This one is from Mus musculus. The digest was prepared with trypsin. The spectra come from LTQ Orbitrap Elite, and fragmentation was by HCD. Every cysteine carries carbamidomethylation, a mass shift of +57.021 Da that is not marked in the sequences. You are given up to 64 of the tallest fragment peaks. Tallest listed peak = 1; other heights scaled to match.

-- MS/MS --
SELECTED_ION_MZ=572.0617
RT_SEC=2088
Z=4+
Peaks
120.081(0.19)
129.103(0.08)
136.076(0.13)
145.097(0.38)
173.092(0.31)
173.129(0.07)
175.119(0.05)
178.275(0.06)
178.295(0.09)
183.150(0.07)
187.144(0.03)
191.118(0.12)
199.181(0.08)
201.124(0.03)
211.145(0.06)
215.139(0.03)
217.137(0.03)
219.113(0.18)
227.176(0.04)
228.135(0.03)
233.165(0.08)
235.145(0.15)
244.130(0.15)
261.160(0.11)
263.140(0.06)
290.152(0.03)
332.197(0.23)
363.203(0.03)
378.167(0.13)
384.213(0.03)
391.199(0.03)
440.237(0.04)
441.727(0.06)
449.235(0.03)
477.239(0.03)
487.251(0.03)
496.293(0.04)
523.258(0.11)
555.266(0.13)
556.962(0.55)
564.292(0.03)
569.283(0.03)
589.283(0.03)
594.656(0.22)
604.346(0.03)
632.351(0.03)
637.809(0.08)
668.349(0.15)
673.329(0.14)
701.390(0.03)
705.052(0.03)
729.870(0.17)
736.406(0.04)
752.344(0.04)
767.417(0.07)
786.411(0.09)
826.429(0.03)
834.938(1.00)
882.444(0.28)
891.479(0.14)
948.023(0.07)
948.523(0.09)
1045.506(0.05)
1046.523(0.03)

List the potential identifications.
TAAFLLPILAHMMRDGITASR
P(correct): 0.99

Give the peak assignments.
834.938 = y15++; 556.962 = y15+++; 145.097 = a2; 173.092 = b2; 332.197 = internal AFL; 594.656 = y16+++; 120.081 = Imm-F; 219.113 = internal AF; 729.870 = y13++; 244.130 = b3; 673.329 = y12++; 891.479 = y16++; 191.118 = internal AF-CO; 261.160 = internal FL; 786.411 = y14++; 948.523 = y17++ M+1; 199.181 = internal LL-CO; 233.165 = internal FL-CO; 637.809 = y11++; 183.150 = internal LP-CO; 948.023 = y17++; 211.145 = internal LP; 175.119 = y1; 227.176 = internal LL; 604.346 = y6; 215.139 = internal IT; 632.351 = y17+++; 826.429 = y15-NH3++; 569.283 = y10++; 187.144 = internal IT-CO; 705.052 = y19+++; 391.199 = b4; 363.203 = a4; 290.152 = internal AAF

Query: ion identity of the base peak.
The ion y15++ gives the peak at m/z 834.938; it corresponds to the last 15 residues (PILAHMMRDGITASR), charge 2+.

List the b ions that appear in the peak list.
b2, b3 and b4.

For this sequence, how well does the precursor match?
theoretical_mz=572.0619; error=-0.3 ppm.

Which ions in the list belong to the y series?
y1, y6, y10, y11, y12, y13, y14, y15, y16, y17 and y19.